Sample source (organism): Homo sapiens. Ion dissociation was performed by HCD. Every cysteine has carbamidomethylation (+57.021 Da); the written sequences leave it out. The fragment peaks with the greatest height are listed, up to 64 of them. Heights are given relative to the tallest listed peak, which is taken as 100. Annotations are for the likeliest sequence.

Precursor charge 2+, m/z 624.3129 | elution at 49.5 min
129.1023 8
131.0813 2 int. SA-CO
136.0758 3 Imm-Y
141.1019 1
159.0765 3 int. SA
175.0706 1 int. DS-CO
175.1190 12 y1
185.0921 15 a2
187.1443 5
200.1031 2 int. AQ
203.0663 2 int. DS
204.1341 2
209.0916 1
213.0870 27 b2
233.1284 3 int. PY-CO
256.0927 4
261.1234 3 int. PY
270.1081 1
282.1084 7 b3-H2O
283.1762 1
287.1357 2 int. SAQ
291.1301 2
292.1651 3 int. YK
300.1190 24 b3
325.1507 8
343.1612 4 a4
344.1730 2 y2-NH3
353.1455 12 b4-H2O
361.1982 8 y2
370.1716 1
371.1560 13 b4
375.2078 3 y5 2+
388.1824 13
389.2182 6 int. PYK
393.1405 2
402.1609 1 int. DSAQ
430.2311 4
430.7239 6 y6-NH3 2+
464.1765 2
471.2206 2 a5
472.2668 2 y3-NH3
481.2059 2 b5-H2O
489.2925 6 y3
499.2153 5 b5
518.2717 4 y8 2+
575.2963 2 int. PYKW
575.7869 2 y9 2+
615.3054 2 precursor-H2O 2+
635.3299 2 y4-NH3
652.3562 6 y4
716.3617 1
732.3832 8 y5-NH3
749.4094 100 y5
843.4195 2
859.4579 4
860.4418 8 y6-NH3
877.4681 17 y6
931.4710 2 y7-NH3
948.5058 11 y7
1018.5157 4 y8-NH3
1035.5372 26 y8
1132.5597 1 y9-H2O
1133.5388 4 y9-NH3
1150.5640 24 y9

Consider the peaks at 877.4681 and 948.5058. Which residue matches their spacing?
That is a gap of 71.0377, so it matches alanine (A) (residue mass 71.0371).

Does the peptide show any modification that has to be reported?
Nope.

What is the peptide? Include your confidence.
PDSAQPYKWR
Conf.: firm

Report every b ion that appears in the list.
b2, b3, b4 and b5.